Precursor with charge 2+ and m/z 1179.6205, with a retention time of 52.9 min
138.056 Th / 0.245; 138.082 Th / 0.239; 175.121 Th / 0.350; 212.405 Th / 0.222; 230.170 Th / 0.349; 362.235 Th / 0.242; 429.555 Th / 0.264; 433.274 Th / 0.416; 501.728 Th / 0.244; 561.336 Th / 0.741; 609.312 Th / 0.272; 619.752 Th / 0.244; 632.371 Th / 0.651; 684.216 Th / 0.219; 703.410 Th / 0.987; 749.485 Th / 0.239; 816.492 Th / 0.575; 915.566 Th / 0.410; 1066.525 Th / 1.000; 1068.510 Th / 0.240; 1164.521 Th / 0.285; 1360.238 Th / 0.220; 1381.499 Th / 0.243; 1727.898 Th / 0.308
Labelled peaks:
175.121  y1
609.312  y5
1066.525  y9
362.235  b1
433.274  b2
561.336  b3
632.371  b4
703.410  b5
816.492  b6
915.566  b7
1164.521  y10-NH3
Best candidate: (tmtpro)-GAQAAIVVYDITNEESFAR - confident
Modifications: a TMTpro tag on the N-terminus; Molecular formula: C98[13C]7H165N25[15N]2O34; Theoretical neutral mass: 2357.2188 Da; Mass error: +3.2 ppm; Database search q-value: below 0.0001; Protein match: Ras-related protein Rab-5A (Rab5a, Q9CQD1); Location: 92-110; Precursor neutral mass: 2357.226 Da; Order not shown by the fragments: V8-D10, I11-E14, E15-A18

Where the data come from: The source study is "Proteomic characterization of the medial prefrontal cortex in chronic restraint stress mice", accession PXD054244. Taxonomy: Mus musculus. Recorded for this sample: material: medial prefrontal cortex. The proteins underwent trypsin digestion. Acquisition instrument: Orbitrap Fusion Lumos.